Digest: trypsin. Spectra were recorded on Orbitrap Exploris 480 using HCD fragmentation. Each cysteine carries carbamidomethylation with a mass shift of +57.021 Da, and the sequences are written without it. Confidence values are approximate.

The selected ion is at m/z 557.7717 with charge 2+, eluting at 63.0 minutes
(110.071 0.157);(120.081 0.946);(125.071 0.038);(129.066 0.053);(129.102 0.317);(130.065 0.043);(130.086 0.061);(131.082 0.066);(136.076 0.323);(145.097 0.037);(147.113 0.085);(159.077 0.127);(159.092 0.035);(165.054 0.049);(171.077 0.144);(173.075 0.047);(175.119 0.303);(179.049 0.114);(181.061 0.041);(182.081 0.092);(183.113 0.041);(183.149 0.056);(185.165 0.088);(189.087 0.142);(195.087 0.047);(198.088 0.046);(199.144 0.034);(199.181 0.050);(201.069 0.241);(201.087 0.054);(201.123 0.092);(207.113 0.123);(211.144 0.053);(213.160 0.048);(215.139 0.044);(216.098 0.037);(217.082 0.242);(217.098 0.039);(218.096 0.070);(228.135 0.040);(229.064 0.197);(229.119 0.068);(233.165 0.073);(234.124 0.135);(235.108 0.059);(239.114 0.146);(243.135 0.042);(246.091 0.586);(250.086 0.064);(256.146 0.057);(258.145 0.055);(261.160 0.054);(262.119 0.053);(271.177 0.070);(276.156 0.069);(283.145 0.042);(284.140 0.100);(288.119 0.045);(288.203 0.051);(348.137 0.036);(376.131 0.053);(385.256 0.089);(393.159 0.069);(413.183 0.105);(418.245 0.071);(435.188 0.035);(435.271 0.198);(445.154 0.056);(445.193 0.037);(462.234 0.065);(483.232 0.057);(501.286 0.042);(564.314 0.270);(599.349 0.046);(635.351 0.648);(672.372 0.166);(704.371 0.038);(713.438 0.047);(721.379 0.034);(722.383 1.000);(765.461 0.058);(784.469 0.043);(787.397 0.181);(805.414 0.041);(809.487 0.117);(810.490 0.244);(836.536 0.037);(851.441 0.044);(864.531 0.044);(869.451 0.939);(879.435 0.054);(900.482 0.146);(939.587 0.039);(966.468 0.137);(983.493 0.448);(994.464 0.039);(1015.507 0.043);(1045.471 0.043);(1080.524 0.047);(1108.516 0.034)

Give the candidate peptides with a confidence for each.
{"MNFSAEFLR": 0.99}

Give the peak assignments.
y1 +R at 175.119; y2 +L at 288.203; y3 +F at 435.271; y4 +E at 564.314; y5 +A at 635.351; y6 +S at 722.383; y7 +F at 869.451; y8 +N at 983.493; b2 +MN at 246.091; b3 +F at 393.159; y2-NH3 at 271.177; y3-NH3 at 418.245; y6-H2O at 704.371; y7-H2O at 851.441; y8-NH3 at 966.468; b2-NH3 at 229.064; b3-NH3 at 376.131; a2 at 218.096; SA-CO internal at 131.082; SA internal at 159.077; AE internal at 201.087; FS-CO internal at 207.113; FS-H2O internal at 217.098; FL-CO internal at 233.165; NF-CO internal at 234.124; FS internal at 235.108; FL internal at 261.160; NF internal at 262.119; SAE internal at 288.119; FSAE internal at 435.188; imm(F) at 120.081

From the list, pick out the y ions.
y1, y2, y3, y4, y5, y6, y7 and y8.

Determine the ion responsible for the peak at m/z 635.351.
m/z 635.351: y5, the last 5 residues (AEFLR), charge 1+.

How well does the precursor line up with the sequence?
theoretical_mz=557.7711; error=+1.0 ppm.

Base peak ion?
At m/z 722.383 the ion is y6, which denotes the last 6 residues (SAEFLR), charge 1+.